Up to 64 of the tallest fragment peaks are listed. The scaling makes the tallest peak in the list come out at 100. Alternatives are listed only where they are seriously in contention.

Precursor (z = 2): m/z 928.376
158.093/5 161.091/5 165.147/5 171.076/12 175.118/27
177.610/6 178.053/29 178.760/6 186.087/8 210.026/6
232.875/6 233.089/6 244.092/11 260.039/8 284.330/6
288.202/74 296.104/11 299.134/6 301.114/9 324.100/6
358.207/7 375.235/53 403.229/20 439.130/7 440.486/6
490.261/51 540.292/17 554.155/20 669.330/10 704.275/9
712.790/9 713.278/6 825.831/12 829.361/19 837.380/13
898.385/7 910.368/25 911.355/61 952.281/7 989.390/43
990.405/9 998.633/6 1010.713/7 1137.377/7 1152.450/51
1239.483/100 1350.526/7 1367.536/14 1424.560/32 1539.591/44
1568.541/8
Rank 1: STQDGQSYC[+57.0215]C[+57.0215]EHDLR
Est. probability: 0.90
Intensity explained: 58%; Backbone bonds with an ion: 12 of 14; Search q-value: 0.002; Protein match: Histone-lysine N-methyltransferase NSD2 (Nsd2, Q8BVE8); Residues the ladder does not order: S1-Q3
Peak labels:
158.093	y(1)-NH3
161.091	a(2)
171.076	b(2)-H2O
175.118	y(1)
186.087	internal GQ
244.092	internal QD
288.202	y(2)
296.104	internal YC[+57.0215]-CO
299.134	b(3)-H2O
301.114	internal QDG
324.100	internal YC[+57.0215]
403.229	y(3)
540.292	y(4)
669.330	y(5)
712.790	y(11)(2+)
829.361	y(6)
989.390	y(7)
1152.450	y(8)
1239.483	y(9)
1350.526	y(10)-NH3
1367.536	y(10)
1424.560	y(11)
1539.591	y(12)
1568.541	b(13)

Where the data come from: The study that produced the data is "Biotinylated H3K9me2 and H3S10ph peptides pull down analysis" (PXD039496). The sample comes from Mus musculus. Protease for the digest: trypsin. Run on Orbitrap Fusion Lumos. These are deconvoluted peaks, so an ion of higher charge, the precursor included, can appear at its 1+ m/z.